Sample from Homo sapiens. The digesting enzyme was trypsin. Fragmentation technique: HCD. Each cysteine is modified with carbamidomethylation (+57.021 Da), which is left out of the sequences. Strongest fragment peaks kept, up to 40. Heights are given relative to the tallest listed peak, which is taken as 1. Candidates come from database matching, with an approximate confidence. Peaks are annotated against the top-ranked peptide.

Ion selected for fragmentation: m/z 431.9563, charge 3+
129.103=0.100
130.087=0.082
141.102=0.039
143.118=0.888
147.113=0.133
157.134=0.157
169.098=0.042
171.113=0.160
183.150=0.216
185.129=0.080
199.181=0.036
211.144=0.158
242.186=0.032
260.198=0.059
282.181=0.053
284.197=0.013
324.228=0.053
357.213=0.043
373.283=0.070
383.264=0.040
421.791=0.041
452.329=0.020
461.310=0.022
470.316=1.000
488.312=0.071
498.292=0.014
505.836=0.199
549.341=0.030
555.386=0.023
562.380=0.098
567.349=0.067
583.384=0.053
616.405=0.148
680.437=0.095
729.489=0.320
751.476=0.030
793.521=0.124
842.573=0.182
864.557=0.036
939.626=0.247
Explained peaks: 129.103 y1-H2O, 130.087 y1-NH3, 141.102 int. AP-CO, 143.118 a2, 147.113 y1, 157.134 int. LA-CO, 169.098 int. AP, 171.113 b2, 183.150 int. PL-CO, 185.129 int. LA, 211.144 int. PL, 242.186 y2-H2O, 260.198 y2, 282.181 int. LAP, 284.197 b3, 324.228 int. PLL, 357.213 int. LKD, 373.283 y3, 421.791 y7 2+, 461.310 y8-H2O 2+, 470.316 y8 2+, 488.312 y4, 505.836 y9 2+, 562.380 y10 2+, 567.349 int. PLLKD, 616.405 y5, 680.437 int. PLLKDI, 729.489 y6, 842.573 y7, 939.626 y8
Peptide call: GLLAPLLKDILK
Match confidence: very strong, 99%
Other candidates: none
Molecular formula: C62H112N14O15
Precursor error: +3.0 ppm
Protein's organism: Homo sapiens